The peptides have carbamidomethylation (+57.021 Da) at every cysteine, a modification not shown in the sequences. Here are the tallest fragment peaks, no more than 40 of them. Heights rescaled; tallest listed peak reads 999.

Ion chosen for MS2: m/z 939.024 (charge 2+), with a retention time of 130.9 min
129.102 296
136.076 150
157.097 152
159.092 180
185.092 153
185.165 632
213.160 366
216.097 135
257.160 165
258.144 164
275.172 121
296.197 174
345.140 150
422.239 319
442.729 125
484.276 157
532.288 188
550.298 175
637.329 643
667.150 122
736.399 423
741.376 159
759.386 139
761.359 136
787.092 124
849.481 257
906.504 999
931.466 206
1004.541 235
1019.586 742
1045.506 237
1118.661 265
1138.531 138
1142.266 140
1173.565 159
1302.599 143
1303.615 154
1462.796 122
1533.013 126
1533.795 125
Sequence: VITTSEQVLGLVSQFQK [confident]
PTMs: none; Theoretical neutral mass: 1876.0306 Da; From protein: Malonyl-CoA decarboxylase, mitochondrial (mlycd, A0A8P4G8T6); Protein's organism: Dicentrarchus labrax
Annotation: 129.102 y1-H2O, 185.165 a2, 213.160 b2, 216.097 int(SQ), 257.160 y2-H2O, 258.144 y2-NH3, 275.172 y2, 296.197 b3-H2O, 345.140 int(SEQ), 422.239 y3, 484.276 b5-H2O, 532.288 y4-H2O, 550.298 y4, 637.329 y5, 736.399 y6, 741.376 b7-H2O, 759.386 b7, 849.481 y7, 906.504 y8, 1019.586 y9, 1118.661 y10, 1462.796 y13

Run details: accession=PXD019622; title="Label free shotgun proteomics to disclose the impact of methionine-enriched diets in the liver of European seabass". The origin of the sample is Dicentrarchus labrax. The sample: material: liver; time: 85 days of feeding. The protease here was trypsin. Analysis was carried out on Q Exactive.